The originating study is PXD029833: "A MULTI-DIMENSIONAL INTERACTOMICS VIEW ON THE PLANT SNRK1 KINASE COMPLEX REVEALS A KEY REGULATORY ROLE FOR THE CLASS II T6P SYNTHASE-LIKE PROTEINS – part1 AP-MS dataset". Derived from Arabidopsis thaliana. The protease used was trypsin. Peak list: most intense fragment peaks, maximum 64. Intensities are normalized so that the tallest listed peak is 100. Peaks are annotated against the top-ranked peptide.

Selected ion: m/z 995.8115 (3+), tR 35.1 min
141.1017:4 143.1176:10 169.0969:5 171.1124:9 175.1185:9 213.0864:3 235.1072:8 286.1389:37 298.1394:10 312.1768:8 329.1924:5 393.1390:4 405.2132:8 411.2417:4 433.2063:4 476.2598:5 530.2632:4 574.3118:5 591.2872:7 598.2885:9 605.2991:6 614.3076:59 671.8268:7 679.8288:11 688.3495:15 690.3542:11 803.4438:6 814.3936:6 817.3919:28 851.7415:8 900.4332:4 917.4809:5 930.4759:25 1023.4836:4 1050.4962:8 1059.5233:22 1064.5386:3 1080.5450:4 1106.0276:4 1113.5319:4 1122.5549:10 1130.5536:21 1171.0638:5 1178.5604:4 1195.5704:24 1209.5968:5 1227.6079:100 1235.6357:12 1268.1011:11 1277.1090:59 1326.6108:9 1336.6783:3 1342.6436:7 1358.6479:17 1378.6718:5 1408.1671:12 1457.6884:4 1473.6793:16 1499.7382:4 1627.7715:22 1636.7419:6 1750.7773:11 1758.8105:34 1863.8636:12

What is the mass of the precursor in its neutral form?
2984.413 Da, found by subtracting 1.00728 from the m/z and multiplying the difference by 3.

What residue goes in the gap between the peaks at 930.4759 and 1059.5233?
That is a gap of 129.0474, so it matches glutamate (E) (residue mass 129.0426).

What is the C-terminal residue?
Arginine, symbol R.

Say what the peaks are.
- 1227.6079: y10
- 614.3076: y10++
- 1277.1090: y21++
- 286.1389: b3
- 1758.8105: b15
- 817.3919: y6
- 930.4759: y7
- 1059.5233: y8
- 1627.7715: b14
- 1130.5536: y9
- 1358.6479: y11
- 1473.6793: y12
- 688.3495: y5
- 1235.6357: b11
- 1863.8636: y15
- 1408.1671: y23++
- 1268.1011: y21-H2O++
- 1750.7773: y14
- 679.8288: y11++
- 690.3542: int PDIQHV
- 143.1176: a2
- 298.1394: int PAE
- 1122.5549: b10
- 171.1124: b2
- 175.1185: y1
- 1050.4962: y17++
- 405.2132: a4
- 312.1768: y2
- 591.2872: int PDIQH
- 1636.7419: y13
- 814.3936: b14++
- 605.2991: y10-H2O++
- 169.0969: int PA
- 1209.5968: y10-H2O
- 1171.0638: y19++
- 574.3118: y4
- 393.1390: int NYD
- 530.2632: b5
- 1023.4836: b9
- 1113.5319: y9-NH3
- 411.2417: y3
- 433.2063: b4
- 141.1017: int PA-CO
- 213.0864: int PD

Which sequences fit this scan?
* GLDFPDIQHVINYDMPAEIENYVHR (very high, 99%)

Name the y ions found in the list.
y1, y2, y3, y4, y5, y6, y7, y8, y9, y10, y11, y12, y13, y14, y15, y17, y19, y21 and y23.

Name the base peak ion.
The peak at m/z 1227.6079 belongs to y10, i.e. the last 10 residues (PAEIENYVHR), charge 1+.